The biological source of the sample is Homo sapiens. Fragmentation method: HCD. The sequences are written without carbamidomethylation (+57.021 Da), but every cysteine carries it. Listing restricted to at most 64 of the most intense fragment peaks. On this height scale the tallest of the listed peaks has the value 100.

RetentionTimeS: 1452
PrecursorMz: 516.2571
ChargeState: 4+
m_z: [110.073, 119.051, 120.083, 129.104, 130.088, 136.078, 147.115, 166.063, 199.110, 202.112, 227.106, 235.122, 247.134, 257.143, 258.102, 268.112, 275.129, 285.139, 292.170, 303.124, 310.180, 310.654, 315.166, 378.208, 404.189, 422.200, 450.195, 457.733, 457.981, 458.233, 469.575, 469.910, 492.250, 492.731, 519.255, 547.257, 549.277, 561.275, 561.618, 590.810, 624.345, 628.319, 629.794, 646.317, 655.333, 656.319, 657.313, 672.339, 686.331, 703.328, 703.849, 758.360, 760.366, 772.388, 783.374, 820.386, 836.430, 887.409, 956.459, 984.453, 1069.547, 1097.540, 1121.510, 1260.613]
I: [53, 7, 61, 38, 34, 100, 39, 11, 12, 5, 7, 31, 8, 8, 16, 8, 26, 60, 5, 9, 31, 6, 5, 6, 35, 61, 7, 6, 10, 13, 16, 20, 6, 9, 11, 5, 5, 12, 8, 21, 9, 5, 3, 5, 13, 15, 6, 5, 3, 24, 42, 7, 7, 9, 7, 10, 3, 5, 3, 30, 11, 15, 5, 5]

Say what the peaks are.
110.073 [imm(H)], 120.083 [imm(F)], 129.104 [y1-H2O], 130.088 [y1-NH3], 136.078 [imm(Y)], 147.115 [y1], 199.110 [int(PE-CO)], 227.106 [int(PE)], 235.122 [b2], 247.134 [int(HH-CO)], 257.143 [int(HF-CO)], 275.129 [int(HH)], 285.139 [int(HF)], 292.170 [y2-H2O], 310.180 [y2], 422.200 [int(HFH)], 457.733 [y15(4+)], 457.981 [y15(4+) 13C], 458.233 [y15(4+) 13C2], 469.575 [y12(3+)], 469.910 [y12(3+) 13C], 519.255 [b4], 547.257 [b14(3+)], 590.810 [y10(2+)], 624.345 [y5], 628.319 [a5], 655.333 [y11(2+)], 656.319 [b5], 772.388 [y13(2+)], 820.386 [b14(2+)], 836.430 [y7]

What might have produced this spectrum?
PHFHHPETSRPDSNIYK
Posterior probability: 0.99